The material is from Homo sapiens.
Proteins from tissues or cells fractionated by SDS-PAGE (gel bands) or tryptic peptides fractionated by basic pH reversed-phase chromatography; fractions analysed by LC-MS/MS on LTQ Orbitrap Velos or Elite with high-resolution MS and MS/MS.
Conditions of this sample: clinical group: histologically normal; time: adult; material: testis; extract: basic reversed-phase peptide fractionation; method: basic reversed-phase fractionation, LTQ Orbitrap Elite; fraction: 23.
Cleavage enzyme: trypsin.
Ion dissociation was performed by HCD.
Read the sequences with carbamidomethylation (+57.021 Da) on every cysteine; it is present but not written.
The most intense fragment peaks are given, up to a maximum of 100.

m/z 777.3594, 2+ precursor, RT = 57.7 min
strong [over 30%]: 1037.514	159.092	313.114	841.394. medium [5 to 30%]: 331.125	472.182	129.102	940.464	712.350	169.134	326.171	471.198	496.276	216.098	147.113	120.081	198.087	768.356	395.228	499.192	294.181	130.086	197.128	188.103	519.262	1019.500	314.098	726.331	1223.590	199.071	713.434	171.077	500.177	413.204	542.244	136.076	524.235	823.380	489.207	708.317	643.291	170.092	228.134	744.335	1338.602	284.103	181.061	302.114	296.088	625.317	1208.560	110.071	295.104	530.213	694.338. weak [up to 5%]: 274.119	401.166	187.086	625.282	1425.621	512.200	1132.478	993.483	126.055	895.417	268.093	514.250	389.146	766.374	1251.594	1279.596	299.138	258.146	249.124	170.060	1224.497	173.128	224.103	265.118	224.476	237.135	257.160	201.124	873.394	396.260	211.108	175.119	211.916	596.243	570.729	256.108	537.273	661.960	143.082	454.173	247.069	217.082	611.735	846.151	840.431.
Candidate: QSDWPVESETTFK
Confidence in the match: confident, 99%
Not ruled out: -
Theoretical neutral mass: 1552.7046 Da
Error: -0.2 ppm
Share of listed intensity explained: 69%
Cleavages seen: 11 of 12
Organism: Homo sapiens
Precursor neutral mass: 1552.704 Da
Stretches of unproven order: Q1-S2
Peaks accounted for: 120.081 (immonium F); 129.102 (y1-H2O); 130.086 (y1-NH3); 147.113 (y1); 159.092 (immonium W); 169.134 (internal-PV-CO); 188.103 (a2); 197.128 (internal-PV); 198.087 (b2-H2O); 199.071 (b2-NH3); 216.098 (b2); 217.082 (internal-ES); 249.124 (internal-TF); 274.119 (internal-DW-CO); 294.181 (y2); 302.114 (internal-DW); 313.114 (b3-H2O); 314.098 (b3-NH3); 326.171 (internal-PVE); 331.125 (b3); 389.146 (internal-SDW); 395.228 (y3); 413.204 (internal-PVES); 496.276 (y4); 499.192 (b4-H2O); 500.177 (b4-NH3); 519.262 (y9 2+); 542.244 (internal-PVESE); 596.243 (b5-H2O); 625.317 (y5); 643.291 (internal-PVESET); 694.338 (y6-H2O); 712.350 (y6); 768.356 (p-H2O 2+); 823.380 (y7-H2O); 841.394 (y7); 940.464 (y8); 1019.500 (y9-H2O); 1037.514 (y9); 1223.590 (y10)